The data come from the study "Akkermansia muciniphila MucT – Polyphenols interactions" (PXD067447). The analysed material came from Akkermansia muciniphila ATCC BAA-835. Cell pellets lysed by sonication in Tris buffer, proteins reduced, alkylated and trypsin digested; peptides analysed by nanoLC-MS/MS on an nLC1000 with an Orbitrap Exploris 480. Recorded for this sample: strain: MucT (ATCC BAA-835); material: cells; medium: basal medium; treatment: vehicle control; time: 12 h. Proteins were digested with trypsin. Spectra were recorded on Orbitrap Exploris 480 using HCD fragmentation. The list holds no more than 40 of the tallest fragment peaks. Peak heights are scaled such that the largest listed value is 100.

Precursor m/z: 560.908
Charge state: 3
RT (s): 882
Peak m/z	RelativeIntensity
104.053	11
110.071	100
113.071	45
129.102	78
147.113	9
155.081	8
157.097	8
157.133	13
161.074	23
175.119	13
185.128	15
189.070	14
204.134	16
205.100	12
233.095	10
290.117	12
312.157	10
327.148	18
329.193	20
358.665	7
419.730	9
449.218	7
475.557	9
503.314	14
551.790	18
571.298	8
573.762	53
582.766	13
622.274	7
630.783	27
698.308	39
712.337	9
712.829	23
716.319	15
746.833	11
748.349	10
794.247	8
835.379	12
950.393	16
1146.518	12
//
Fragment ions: y(1) at 147.113, y(2) at 204.134, y(8) at 698.308, y(10) at 950.393, y(12) at 1146.518, y(12)²⁺ at 573.762, y(13)²⁺ at 630.783, y(15)²⁺ at 746.833, b(2) at 189.070, b(3) at 290.117, y(1)-H2O at 129.102, y(13)-NH3²⁺ at 622.274, a(2) at 161.074, int. MT-CO at 205.100, int. MT at 233.095, int. PVD at 312.157, int. PVDH at 449.218, imm. M at 104.053, imm. H at 110.071
Potential peptides:
1. GMTMNPVDHPN[Ammonia-loss]GGGEGK (0.70)
2. none of these (0.30)
Measured neutral mass: 1679.702 Da